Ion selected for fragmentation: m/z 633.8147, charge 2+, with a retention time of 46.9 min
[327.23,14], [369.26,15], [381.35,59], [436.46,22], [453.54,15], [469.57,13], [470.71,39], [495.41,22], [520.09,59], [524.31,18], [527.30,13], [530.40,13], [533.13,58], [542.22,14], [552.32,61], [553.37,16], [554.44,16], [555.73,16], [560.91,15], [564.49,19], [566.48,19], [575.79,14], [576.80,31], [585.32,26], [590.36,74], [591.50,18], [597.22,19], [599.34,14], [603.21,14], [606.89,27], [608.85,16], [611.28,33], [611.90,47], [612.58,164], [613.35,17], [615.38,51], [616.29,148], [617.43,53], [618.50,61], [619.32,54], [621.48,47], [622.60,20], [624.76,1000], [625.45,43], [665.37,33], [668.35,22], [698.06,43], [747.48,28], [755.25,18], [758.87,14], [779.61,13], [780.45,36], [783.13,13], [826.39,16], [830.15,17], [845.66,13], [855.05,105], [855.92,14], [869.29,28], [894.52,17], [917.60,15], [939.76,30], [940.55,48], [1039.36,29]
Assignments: 381.35 [y3] | 470.71 [y8^2] | 495.41 [y4] | 552.32 [y5] | 553.37 [y5+i] | 585.32 [b5-NH3] | 624.76 [parent-H2O^2] | 665.37 [y6] | 780.45 [y7] | 869.29 [b8-NH3] | 940.55 [y8]
Best hit: QVVC(+57.02)DLGNPMK(+6.02) (prob. 99%)
Modifications: carbamidomethylation on C4 and a heavy SILAC label on K11
Calculated monoisotopic mass: 1265.6204 Da
Error: -4.3 ppm
Share of listed intensity explained: 44%
Bond coverage: 6 of 10
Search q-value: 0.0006
Protein's organism: Mus musculus
Measured neutral mass: 1265.615 Da
Order not shown by the fragments: Q1-V3, P9-K11

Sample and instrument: Source organism: Mus musculus. The sample: strain: TtT/GF; material: cultured cells; silac mix: vehicle (light) and TGFβ (heavy); fraction: fraction 9. Digest: trypsin. Tandem mass spectra were obtained on LTQ Orbitrap. Fragment m/z values are accurate only to about 0.5.